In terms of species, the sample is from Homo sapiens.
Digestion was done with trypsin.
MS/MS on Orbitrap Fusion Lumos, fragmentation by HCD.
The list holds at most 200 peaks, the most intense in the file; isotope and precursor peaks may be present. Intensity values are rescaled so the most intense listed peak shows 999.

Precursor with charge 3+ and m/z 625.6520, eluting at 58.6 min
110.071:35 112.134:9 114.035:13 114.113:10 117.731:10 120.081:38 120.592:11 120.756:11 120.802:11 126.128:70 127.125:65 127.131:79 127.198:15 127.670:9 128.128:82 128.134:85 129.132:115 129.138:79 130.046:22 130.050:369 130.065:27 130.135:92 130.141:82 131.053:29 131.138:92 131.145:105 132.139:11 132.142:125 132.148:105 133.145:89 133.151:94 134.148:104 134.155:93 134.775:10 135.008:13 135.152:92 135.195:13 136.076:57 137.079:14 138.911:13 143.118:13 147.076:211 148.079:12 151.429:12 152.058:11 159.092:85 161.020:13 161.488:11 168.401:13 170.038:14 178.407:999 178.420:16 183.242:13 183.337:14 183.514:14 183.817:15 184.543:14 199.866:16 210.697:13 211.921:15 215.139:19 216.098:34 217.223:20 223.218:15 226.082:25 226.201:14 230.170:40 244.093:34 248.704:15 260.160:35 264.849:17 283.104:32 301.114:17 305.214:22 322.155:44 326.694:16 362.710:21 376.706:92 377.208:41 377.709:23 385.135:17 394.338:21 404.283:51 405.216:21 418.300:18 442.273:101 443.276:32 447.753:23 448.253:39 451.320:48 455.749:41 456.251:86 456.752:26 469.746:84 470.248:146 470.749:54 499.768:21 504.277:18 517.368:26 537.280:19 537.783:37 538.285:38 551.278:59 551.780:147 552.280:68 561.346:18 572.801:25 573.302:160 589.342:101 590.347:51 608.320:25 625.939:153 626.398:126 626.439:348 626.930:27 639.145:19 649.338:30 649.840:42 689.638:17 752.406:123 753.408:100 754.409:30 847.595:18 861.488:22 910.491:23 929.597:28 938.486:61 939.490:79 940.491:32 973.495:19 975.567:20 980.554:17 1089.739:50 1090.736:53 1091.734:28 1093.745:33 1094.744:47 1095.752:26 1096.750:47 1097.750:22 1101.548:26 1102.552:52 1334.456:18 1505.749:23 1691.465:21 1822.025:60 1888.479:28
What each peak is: 147.08 = y1; 260.16 = y2; 442.27 = b1; 589.34 = b2; 752.41 = b3; 376.71 = b3++; 938.49 = b4; 469.75 = b4++; 1101.55 = b5; 551.28 = b5++; 649.34 = b7-H2O++; 561.35 = a2; 910.49 = a4; 283.10 = internal NEG-H2O; 301.11 = internal NEG; 110.07 = imm. H; 120.08 = imm. F; 136.08 = imm. Y; 159.09 = imm. W; 305.21 = tag ion; 126.13 = reporter ion; 127.13 = reporter ion; 127.13 = reporter ion; 128.13 = reporter ion; 128.13 = reporter ion; 129.13 = reporter ion; 129.14 = reporter ion; 130.14 = reporter ion; 130.14 = reporter ion; 131.14 = reporter ion; 131.15 = reporter ion; 132.14 = reporter ion; 132.14 = reporter ion; 132.15 = reporter ion; 133.15 = reporter ion; 133.15 = reporter ion; 134.15 = reporter ion; 134.16 = reporter ion; 135.15 = reporter ion; 137.08 = imm. Y 13C; 148.08 = y1 13C; 377.21 = b3++ 13C; 377.71 = b3++ 13C2; 443.28 = b1 13C; 590.35 = b2 13C; 649.84 = b7-H2O++ 13C; 753.41 = b3 13C; 754.41 = b3 13C2
Candidates: {"[TMTpro]-HFYWYLTNEGIQ": 0.99}
Mods: a TMTpro tag on the N-terminus
Formula: C84[13C]7H124N18[15N]2O23
Precursor mass error: +1.0 ppm
Share of listed intensity explained: 41%
Bond coverage: 7 of 11
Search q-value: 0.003
Protein: Small ribosomal subunit protein eS10 (RPS10, P46783)
Location: 66-77
Neutral mass: 1873.934 Da
Specificity: one end was not made by the enzyme